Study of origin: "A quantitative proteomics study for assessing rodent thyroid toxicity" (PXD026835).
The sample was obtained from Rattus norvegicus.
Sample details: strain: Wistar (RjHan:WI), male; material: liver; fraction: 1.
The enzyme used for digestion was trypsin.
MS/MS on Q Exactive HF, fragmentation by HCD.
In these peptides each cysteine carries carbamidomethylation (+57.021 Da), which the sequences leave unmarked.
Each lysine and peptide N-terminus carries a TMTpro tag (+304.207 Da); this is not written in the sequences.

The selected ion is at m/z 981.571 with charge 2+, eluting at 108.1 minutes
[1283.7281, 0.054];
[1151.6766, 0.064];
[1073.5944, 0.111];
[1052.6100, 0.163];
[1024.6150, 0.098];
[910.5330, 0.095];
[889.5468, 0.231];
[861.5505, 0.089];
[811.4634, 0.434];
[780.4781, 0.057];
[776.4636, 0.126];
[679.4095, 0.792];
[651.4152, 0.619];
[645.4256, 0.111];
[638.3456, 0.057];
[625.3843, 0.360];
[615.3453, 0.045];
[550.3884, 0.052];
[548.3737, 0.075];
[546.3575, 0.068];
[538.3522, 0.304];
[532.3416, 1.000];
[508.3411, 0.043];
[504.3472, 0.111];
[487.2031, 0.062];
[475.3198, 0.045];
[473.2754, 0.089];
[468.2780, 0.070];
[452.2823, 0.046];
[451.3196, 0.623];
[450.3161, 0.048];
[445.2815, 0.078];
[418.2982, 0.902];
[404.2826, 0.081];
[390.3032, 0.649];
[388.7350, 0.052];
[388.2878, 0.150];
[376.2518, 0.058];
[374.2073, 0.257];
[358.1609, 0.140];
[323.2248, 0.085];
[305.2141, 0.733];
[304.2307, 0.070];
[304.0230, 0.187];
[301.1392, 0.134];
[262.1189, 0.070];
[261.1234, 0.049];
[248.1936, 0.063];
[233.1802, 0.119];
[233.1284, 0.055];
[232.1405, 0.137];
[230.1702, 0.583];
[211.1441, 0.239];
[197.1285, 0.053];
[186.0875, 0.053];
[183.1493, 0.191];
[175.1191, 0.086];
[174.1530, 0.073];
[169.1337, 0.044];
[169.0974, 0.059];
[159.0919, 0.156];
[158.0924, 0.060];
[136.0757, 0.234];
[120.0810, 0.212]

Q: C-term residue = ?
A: K, that is, lysine.

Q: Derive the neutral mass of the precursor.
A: The expression (m/z − 1.00728) × 2 evaluates to 1961.127 Da.

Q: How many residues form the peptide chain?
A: Its length is 11 residues.

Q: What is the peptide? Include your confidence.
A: INFPIYVWSSK (confidence 99%)

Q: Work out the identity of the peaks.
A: [(120.08, "imm(F)"), (136.08, "imm(Y)"), (159.09, "imm(W)"), (183.15, "int(PI-CO)"), (211.14, "int(PI)"), (262.12, "int(NF)"), (305.21, "tag ion"), (374.21, "int(PIY)"), (390.30, "a1"), (418.30, "b1"), (451.32, "y1"), (473.28, "int(PIYV)"), (504.35, "a2"), (532.34, "b2"), (538.35, "y2"), (625.38, "y3"), (651.42, "a3"), (679.41, "b3"), (776.46, "b4"), (811.46, "y4"), (861.55, "a5"), (889.55, "b5"), (910.53, "y5"), (1024.62, "a6"), (1052.61, "b6"), (1073.59, "y6"), (1151.68, "b7"), (1283.73, "y8")]

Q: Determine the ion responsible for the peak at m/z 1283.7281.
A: m/z 1283.7281 is identified as y8, representing the last 8 residues (PIYVWSSK), charge 1+.

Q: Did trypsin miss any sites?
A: No.

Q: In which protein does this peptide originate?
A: Endoplasmin (Hsp90b1, Q66HD0), residues 275 to 285.

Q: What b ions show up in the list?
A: b1, b2, b3, b4, b5, b6 and b7.